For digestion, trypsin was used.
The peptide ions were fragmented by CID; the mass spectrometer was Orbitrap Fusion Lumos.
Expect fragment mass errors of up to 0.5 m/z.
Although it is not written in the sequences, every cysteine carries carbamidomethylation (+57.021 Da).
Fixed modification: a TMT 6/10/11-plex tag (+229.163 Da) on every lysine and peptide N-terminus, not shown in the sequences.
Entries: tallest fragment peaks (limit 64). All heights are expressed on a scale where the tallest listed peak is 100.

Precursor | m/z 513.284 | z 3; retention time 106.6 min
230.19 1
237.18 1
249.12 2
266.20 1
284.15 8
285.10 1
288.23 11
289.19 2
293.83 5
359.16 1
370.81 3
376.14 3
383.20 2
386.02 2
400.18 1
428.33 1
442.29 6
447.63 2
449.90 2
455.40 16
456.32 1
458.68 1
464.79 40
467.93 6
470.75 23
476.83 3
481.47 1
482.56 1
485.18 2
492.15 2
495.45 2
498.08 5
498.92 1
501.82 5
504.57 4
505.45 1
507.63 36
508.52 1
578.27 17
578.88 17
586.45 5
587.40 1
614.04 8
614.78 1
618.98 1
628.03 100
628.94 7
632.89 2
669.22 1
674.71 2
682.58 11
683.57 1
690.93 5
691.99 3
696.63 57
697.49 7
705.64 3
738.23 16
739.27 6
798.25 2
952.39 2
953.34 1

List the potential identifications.
EYFEKVHQ
Est. probability: 99%

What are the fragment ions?
628.03 b6 2+ | 696.63 b7 2+ | 464.79 b7 3+ | 507.63 precursor-H2O 3+ | 578.27 b5 2+ | 284.15 y2 | 370.81 y4 2+ | 798.25 b4

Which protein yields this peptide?
Thioredoxin-dependent peroxide reductase, mitochondrial (Prdx3, Q9Z0V6), residues 250 to 257.

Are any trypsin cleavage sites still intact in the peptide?
1 found, after K5.